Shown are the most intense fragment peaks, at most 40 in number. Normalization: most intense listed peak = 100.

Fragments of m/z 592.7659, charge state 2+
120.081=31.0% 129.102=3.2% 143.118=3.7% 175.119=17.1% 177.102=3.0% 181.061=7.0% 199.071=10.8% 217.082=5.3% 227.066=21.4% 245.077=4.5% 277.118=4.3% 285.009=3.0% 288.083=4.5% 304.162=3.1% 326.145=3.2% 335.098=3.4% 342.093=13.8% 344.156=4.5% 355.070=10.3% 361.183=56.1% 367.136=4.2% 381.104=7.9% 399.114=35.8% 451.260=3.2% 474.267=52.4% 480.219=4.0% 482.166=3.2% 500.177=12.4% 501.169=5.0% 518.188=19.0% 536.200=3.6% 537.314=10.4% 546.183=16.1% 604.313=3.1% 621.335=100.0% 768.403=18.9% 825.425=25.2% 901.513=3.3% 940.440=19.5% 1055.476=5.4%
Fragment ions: 120.081 imm F, 175.119 y1, 217.082 a2, 227.066 b2-H2O, 245.077 b2, 288.083 int. DDG, 304.162 y2, 342.093 b3-H2O, 344.156 y3-NH3, 361.183 y3, 399.114 b4-H2O, 474.267 y4, 546.183 b5-H2O, 604.313 y5-NH3, 621.335 y5, 768.403 y6, 825.425 y7, 1055.476 y9
Shortlist:
1. EDDGFFLGER, 0.99
PTMs: none
Calculated mass: 1183.5146 Da
Mass error: +2.3 ppm
Share of listed intensity explained: 74%
Cleavages seen: 9 of 9
From protein: Prickle planar cell polarity protein 3 (PRICKLE3, O43900)

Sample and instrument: The sample analysed here came from Homo sapiens. Dissociation method: HCD.